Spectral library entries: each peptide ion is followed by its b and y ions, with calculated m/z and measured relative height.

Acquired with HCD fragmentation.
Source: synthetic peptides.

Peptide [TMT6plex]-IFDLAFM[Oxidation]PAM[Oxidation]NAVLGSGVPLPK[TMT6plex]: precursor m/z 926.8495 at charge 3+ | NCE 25
342.236 3 y4 2+
376.276 3 y1
473.328 34 y2
605.350 2 b3
683.465 100 y4
718.434 3 b4
782.534 5 y5
789.471 5 b5
839.555 7 y6
926.587 5 y7
936.539 12 b6
983.609 17 y8
1083.575 37 b7
1096.693 8 y9
1195.761 2 y10
1251.665 3 b9
1398.700 2 b10
1682.848 2 b13

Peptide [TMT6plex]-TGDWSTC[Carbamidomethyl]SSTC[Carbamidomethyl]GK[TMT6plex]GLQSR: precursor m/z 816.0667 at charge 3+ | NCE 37
175.119 27 y1
262.151 8 y2
331.218 20 b1
388.239 6 b2
390.210 9 y3
487.801 11 y7 2+
503.266 100 b3
560.315 23 y5
567.816 8 y8 2+
618.340 7 y9 2+
661.856 8 y10 2+
689.346 17 b4
705.372 9 y11 2+
776.378 23 b5
785.387 9 y12 2+
835.911 10 y13 2+
877.425 16 b6
879.427 19 y14 2+
943.943 5 b13 2+
972.453 62 b14 2+
974.594 6 y7
1037.456 6 b7
1058.491 12 y17 2+
1134.625 6 y8
1136.541 18 b17 2+
1211.520 6 b9
1322.705 5 y10

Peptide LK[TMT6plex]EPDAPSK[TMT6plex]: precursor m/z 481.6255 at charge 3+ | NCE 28
236.178 1 b2 2+
280.684 95 y3 2+
300.700 2 b3 2+
316.202 14 y4 2+
349.226 2 b4 2+
376.276 11 y1
406.739 14 b5 2+
422.242 33 y6 2+
442.258 39 b6 2+
463.308 30 y2
471.349 20 b2
490.784 3 b7 2+
560.361 100 y3
600.392 42 b3
631.398 11 y4
665.393 3 y8 2+
746.425 6 y5
812.472 14 b5
843.477 5 y6
883.509 25 b6

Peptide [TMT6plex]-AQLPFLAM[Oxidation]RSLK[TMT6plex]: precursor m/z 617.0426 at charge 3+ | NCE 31
301.207 45 b1
366.750 20 y4 2+
376.276 62 y1
429.266 58 b2
440.268 5 y5 2+
475.786 7 y6 2+
489.360 40 y2
542.350 100 b3
576.392 92 y3
605.863 15 y8 2+
637.368 20 b9 2+
654.389 53 y9 2+
680.884 5 b10 2+
710.931 25 y10 2+
737.426 12 b11 2+
774.960 38 y11 2+
786.471 92 b5
899.555 47 b6
970.592 33 b7
1307.771 7 y9
1473.845 5 b11

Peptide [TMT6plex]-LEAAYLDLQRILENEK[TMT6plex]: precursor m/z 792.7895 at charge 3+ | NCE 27
343.254 15 b1
376.276 14 y1
472.297 14 b2
505.318 4 y2
543.334 8 b3
565.840 1 y7 2+
614.371 13 b4
619.361 18 y3
629.869 1 y8 2+
686.411 100 y9 2+
701.898 9 b10 2+
743.925 3 y10 2+
748.404 12 y4
758.440 3 b11 2+
777.434 13 b5
800.467 4 y11 2+
814.982 3 b12 2+
861.488 12 y5
879.504 13 b13 2+
881.999 6 y12 2+
890.518 8 b6
917.517 6 y13 2+
936.525 3 b14 2+
953.036 19 y14 2+
974.572 10 y6
1001.046 10 b15 2+
1005.545 55 b7
1017.557 22 y15 2+
1118.630 6 b8
1246.688 2 b9

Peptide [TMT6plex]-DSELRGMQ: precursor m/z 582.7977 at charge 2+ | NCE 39
147.076 85 y1
278.117 12 y2
345.197 80 b1
415.732 34 b5 2+
432.229 28 b2
444.243 11 b6 2+
509.763 8 b7 2+
561.272 100 b3
604.324 41 y5
674.356 31 b4
733.366 7 y6
820.398 56 y7